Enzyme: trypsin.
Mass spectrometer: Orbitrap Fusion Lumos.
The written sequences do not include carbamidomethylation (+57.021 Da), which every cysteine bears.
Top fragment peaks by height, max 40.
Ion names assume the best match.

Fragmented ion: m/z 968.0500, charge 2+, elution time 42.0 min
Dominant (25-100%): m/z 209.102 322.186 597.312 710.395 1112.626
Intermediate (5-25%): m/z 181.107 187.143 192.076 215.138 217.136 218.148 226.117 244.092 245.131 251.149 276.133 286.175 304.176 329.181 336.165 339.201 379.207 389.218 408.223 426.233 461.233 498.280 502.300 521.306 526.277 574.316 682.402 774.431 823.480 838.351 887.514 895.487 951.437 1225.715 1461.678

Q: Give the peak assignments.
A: 181.107 (a2) | 209.102 (b2) | 218.148 (y2) | 226.117 (internal PQ) | 244.092 (internal NE) | 251.149 (internal HL) | 276.133 (internal GFA) | 304.176 (b3-H2O) | 322.186 (b3) | 329.181 (y3-H2O) | 339.201 (internal IPQ) | 379.207 (b4) | 389.218 (internal LGFA) | 426.233 (internal PQLS) | 461.233 (y4) | 498.280 (a5) | 526.277 (b5) | 574.316 (y5) | 597.312 (b6) | 682.402 (a7) | 710.395 (b7) | 774.431 (y7) | 823.480 (b8) | 887.514 (y8) | 1112.626 (y10) | 1225.715 (y11)

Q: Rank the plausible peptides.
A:
#1 AHLGFAIIPQLSILNEAK: 99%

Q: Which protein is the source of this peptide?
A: Transcriptional regulator, LysR family (Fjoh_4028, A5FCM7), residues 236 to 253.

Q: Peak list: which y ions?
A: y2, y4, y5, y7, y8, y10 and y11.

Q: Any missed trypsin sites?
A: Missed cleavages: none.

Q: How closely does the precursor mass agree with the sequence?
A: Calculation gives m/z 968.0567, hence an error of -7.0 ppm.